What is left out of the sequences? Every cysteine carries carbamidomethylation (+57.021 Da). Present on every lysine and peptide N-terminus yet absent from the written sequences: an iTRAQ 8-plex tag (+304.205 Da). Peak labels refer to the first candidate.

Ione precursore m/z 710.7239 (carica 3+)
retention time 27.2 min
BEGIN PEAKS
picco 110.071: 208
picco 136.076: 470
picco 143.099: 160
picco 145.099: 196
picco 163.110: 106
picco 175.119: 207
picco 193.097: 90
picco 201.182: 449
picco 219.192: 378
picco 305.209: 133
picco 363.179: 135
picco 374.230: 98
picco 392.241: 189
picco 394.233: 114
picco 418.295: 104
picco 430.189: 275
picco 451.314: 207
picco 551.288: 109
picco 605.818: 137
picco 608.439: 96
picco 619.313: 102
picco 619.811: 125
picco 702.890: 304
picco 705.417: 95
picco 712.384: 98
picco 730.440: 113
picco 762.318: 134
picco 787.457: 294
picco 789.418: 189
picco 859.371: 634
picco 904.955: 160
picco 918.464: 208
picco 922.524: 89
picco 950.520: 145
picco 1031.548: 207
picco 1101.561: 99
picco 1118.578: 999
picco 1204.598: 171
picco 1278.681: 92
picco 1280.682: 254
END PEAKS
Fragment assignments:
y1 +K	451.314
b1 +L	418.295
b7	1101.561
b7^2	551.288
b8^2 +H	619.811
imm H	110.071
intact tag	305.209
Peptide call: LCGIHTDHAEQIK
Assignment confidence: 90%
Modified residues: only the fixed ones
Molecular formula: C78[13C]14H152N26[15N]2O27S
Calculated mass: 2129.1513 Da
Precursor error: -0.7 ppm
Matched intensity: 12%
Cleavages seen: 4 of 12
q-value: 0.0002
Protein match: Spectrin alpha chain (C7M84_018870, A0A3R7LUE4)
Position in protein: 325-337
Taxon: Penaeus vannamei
Neutral mass: 2129.150 Da
Stretches of unproven order: C2-D7, A9-I12

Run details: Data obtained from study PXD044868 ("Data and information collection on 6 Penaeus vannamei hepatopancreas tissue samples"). Sample from Penaeus vannamei. Recorded for this sample: material: hepatopancreas; treatment: white spot syndrome virus infection; time: 12 h post infection. Digestion enzyme: trypsin. The instrument was Q Exactive HF.